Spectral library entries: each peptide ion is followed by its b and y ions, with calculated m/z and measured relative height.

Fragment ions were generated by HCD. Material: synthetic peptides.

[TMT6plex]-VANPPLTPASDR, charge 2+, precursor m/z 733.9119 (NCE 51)
175.119	83	y1
290.146	7	y2
329.239	100	b1
377.178	5	y3
400.276	62	b2
448.215	3	y4
514.319	96	b3
545.268	22	y5
611.371	7	b4
646.315	4	y6
759.400	3	y7
856.452	6	y8
953.505	6	y9

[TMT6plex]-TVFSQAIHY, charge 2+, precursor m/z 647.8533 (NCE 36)
182.081	6	y1
319.140	47	y2
331.218	5	b1
430.286	17	b2
577.355	23	b3
664.387	18	b4
718.352	2	y6
792.445	60	b5
863.482	100	b6
976.567	31	b7

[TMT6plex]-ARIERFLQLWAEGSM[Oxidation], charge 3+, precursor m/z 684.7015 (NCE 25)
166.053	100	y1
253.085	41	y2
310.107	40	y3
350.221	9	b4++
439.149	11	y4
510.186	11	y5
622.377	13	b8++
678.919	25	b9++
771.959	32	b10++
807.478	53	b11++
871.999	99	b12++
900.510	66	b13++
944.026	84	b14++

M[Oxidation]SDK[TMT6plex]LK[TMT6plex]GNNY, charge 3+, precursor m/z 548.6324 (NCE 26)
182.081	19	y1
235.075	7	b2
296.124	25	y2
354.183	20	b4++
410.725	8	b5++
467.188	7	y4
589.354	100	b6++
617.865	24	b7++
647.898	8	y7++
674.887	49	b8++
705.411	29	y8++
731.908	16	b9++
748.927	20	y9++
824.446	31	y5
937.530	11	y6

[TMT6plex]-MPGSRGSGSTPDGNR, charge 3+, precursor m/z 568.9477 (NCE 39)
175.119	33	y1
279.635	10	y5++
346.183	100	y3
361.211	38	b1
379.713	12	b5++
461.210	5	y4
515.285	6	b3
523.766	6	b9++
558.263	28	y5
574.290	30	b10++
602.317	6	b4
659.311	8	y6
672.816	45	y14++
680.330	95	b12++
708.841	9	b13++
746.343	3	y7
765.862	20	b14++
803.364	4	y8
947.418	9	y10

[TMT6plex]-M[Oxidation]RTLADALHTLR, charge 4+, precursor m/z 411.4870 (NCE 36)
175.119	48	y1
263.658	41	y4++
267.157	1	b2++
288.203	22	y2
320.200	4	y5++
355.719	5	y6++
374.223	1	b4++
389.251	100	y3
409.741	4	b5++
413.233	9	y7++
422.914	2	y11+++
448.751	6	y8++
467.255	68	b6++
502.773	18	b7++
505.293	2	y9++
526.310	59	y4
559.315	6	b8++
639.394	6	y5
710.431	5	y6
825.458	5	y7
896.495	6	y8
933.503	5	b6
1004.540	5	b7

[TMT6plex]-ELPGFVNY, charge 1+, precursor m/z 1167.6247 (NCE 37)
296.124	2	y2
359.213	100	b1
472.297	50	b2
569.350	6	b3
626.371	19	b4
696.335	5	y6
773.440	17	b5
872.508	4	b6
986.551	2	b7

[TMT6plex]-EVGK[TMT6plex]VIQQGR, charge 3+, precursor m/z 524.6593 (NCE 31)
175.119	42	y1
232.140	10	y2
359.213	20	b1
436.784	26	b4++
458.281	12	b2
486.318	76	b5++
488.258	9	y4
515.303	17	b3
542.860	97	b6++
557.848	34	y8++
601.342	13	y5
606.889	100	b7++
607.383	93	y9++
670.919	47	b8++
699.429	78	b9++
700.410	43	y6
1057.668	6	y7

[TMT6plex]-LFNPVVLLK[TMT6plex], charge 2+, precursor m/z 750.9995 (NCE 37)
343.254	89	b1
376.276	70	y1
449.320	2	y6++
489.360	47	y2
490.323	59	b2
602.444	58	y3
604.366	100	b3
701.418	5	b4
701.512	34	y4
800.487	32	b5
897.633	69	y6
899.555	34	b6
1011.676	19	y7
1012.639	23	b7
1125.723	10	b8
1158.745	19	y8